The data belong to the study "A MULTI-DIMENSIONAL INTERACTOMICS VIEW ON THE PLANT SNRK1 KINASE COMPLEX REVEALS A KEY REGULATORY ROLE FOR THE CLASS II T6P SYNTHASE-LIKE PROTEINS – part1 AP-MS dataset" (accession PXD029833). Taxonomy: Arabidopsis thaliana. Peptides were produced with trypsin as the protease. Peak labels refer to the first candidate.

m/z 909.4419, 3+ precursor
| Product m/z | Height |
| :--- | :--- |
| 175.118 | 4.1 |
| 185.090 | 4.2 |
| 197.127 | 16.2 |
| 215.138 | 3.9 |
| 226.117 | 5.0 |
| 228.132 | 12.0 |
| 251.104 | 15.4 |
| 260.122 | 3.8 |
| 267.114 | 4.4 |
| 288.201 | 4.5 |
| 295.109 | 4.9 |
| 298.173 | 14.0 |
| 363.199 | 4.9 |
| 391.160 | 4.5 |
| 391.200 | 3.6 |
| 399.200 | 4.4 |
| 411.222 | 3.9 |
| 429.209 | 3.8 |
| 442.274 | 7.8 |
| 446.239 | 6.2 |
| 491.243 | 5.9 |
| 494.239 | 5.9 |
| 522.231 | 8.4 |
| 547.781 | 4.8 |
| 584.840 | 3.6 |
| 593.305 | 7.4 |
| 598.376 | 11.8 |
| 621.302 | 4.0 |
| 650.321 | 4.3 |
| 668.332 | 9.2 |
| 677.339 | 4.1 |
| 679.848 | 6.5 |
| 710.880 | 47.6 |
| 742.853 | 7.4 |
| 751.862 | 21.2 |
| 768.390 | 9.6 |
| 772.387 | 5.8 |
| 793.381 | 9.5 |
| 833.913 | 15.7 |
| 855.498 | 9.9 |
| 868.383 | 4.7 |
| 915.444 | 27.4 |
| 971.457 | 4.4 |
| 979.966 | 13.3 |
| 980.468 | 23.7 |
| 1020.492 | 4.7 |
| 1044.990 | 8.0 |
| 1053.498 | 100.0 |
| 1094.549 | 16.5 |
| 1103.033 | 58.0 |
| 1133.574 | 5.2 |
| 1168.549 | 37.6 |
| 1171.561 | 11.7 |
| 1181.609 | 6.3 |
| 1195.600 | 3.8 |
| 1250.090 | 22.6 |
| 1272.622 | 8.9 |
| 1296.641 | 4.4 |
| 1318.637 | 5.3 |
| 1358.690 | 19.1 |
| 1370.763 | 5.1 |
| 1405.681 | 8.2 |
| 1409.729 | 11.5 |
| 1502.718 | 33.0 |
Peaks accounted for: 175.118 is y1, 197.127 is internal LT-H2O, 215.138 is internal LT, 228.132 is b3, 267.114 is internal YM-CO, 288.201 is y2, 295.109 is internal YM, 442.274 is y4, 494.239 is a5, 522.231 is b5, 584.840 is y11++, 593.305 is a6, 598.376 is y5, 621.302 is b6, 710.880 is y13++, 768.390 is y14++, 833.913 is y15++, 915.444 is y16++, 971.457 is y17-NH3++, 979.966 is y17++, 980.468 is y17++ iso1, 1044.990 is y18-NH3++, 1053.498 is y18++, 1103.033 is y19++, 1168.549 is y20++, 1250.090 is y21++
Best match: GGIYMVFEYMDHDLTGLADRPGLR [very high]
Modified residues: none
Formula: C121H184N32O36S2
Precursor error: +1.7 ppm
Explained intensity: 60%
Measured neutral mass: 2725.304 Da